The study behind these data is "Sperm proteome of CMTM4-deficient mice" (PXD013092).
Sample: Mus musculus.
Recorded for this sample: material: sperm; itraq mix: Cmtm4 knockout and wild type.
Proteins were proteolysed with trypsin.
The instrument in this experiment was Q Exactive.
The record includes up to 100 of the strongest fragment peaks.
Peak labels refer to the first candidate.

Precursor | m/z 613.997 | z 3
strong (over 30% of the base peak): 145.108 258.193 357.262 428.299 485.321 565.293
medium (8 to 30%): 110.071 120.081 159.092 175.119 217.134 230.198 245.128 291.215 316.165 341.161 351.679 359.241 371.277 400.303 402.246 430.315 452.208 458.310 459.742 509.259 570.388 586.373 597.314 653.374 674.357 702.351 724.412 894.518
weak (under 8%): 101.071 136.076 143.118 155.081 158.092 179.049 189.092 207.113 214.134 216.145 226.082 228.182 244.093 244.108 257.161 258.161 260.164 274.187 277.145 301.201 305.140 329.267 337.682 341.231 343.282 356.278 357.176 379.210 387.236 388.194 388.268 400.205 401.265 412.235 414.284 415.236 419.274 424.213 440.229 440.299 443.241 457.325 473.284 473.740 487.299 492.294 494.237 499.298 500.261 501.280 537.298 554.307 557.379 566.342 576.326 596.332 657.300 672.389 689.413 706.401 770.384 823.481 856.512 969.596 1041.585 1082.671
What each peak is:
m/z 291.215: y1 +K[+144.1021]
m/z 419.274: y2 +Q
m/z 566.342: y3 +F
m/z 653.374: y4 +S
m/z 724.412: y5 +A
m/z 823.481: y6 +V
m/z 894.518: y7 +A
m/z 1041.585: y8 +F
m/z 305.140: b1 +[+144.1021]-C[+57.0215]
m/z 452.208: b2 +F
m/z 565.293: b3 +L
m/z 702.351: b4 +H
m/z 351.679: b4²⁺
m/z 400.205: b5²⁺ +P
m/z 473.740: b6²⁺ +F
m/z 509.259: b7²⁺ +A
m/z 274.187: y1-NH3
m/z 401.265: y2-H2O
m/z 402.246: y2-NH3
m/z 706.401: y5-H2O
m/z 277.145: a1
m/z 424.213: a2
m/z 537.298: a3
m/z 674.357: a4
m/z 316.165: int(PFA)
m/z 415.236: int(PFAV)
m/z 101.071: immonium Q
m/z 110.071: immonium H
m/z 120.081: immonium F
m/z 145.108: tag ion
Assignment: [+144.1021]-C[+57.0215]FLHPFAVASFQK[+144.1021], 0.99
Source protein: Cilia- and flagella-associated protein 70 (Cfap70, D3YVL2) | Position in protein: 287-299 | Observed mass: 1838.969 Da | Residues the ladder does not order: none